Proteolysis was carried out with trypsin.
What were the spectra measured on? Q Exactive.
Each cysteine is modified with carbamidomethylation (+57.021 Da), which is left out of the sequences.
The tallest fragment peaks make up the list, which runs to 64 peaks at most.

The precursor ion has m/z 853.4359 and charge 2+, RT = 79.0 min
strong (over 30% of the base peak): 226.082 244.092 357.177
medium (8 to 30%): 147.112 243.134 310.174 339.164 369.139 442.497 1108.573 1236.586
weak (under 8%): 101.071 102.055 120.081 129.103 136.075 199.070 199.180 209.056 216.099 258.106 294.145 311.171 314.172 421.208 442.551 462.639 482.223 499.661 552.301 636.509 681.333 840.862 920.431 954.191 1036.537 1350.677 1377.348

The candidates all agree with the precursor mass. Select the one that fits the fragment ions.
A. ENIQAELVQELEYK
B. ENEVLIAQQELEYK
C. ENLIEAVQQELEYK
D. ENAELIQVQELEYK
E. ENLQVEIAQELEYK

ENLIEAVQQELEYK, listed as C.

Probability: 99%
Marked peaks:
- immonium Q, 101.071
- a1, 102.055
- y1-H2O, 129.103
- immonium Y, 136.075
- y1, 147.112
- a2, 216.099
- b2-H2O, 226.082
- internal IE, 243.134
- b2, 244.092
- internal QE, 258.106
- y2, 310.174
- internal IEA, 314.172
- b3-H2O, 339.164
- b3, 357.177
- y3-H2O, 421.208
- y4, 552.301
- y5, 681.333
- y7-NH3, 920.431
- y8, 1036.537
- y10, 1236.586